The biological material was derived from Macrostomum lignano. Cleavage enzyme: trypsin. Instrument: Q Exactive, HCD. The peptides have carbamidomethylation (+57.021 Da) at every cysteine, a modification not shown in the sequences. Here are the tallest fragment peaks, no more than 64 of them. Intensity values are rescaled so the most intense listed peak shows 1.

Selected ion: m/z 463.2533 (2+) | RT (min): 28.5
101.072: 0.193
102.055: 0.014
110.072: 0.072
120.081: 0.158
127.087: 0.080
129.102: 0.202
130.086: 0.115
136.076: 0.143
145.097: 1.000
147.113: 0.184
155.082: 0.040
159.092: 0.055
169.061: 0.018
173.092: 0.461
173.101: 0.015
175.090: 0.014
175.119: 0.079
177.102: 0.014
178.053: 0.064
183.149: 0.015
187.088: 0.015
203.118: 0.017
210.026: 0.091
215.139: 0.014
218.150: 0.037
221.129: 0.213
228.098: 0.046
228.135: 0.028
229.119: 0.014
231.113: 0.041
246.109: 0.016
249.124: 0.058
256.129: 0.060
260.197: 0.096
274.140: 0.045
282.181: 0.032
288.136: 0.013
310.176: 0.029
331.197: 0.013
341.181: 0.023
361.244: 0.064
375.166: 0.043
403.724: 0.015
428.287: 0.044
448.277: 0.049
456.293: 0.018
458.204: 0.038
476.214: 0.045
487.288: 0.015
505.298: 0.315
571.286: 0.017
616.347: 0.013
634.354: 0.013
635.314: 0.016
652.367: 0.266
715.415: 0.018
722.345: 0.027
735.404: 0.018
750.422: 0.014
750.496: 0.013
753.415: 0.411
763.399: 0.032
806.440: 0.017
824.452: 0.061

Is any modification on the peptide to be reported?
Nope.

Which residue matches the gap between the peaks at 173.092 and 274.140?
It works out to 101.048, which fits threonine (T) (residue mass 101.048).

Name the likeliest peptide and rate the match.
#1 TATFGSTLK [very high]

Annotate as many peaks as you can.
- 147.113: y1 +K
- 260.197: y2 +L
- 361.244: y3 +T
- 448.277: y4 +S
- 505.298: y5 +G
- 652.367: y6 +F
- 753.415: y7 +T
- 824.452: y8 +A
- 173.092: b2 +TA
- 274.140: b3 +T
- 129.102: y1-H2O
- 130.086: y1-NH3
- 487.288: y5-H2O
- 634.354: y6-H2O
- 735.404: y7-H2O
- 806.440: y8-H2O
- 403.724: y8-H2O++
- 155.082: b2-H2O
- 256.129: b3-H2O
- 145.097: a2
- 215.139: internal TL
- 221.129: internal TF-CO
- 228.098: internal GST-H2O
- 231.113: internal TF-H2O
- 246.109: internal GST
- 249.124: internal TF
- 120.081: imm(F)

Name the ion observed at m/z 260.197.
The peak at m/z 260.197 is assigned to y2, which represents the last 2 residues (LK), charge 1+.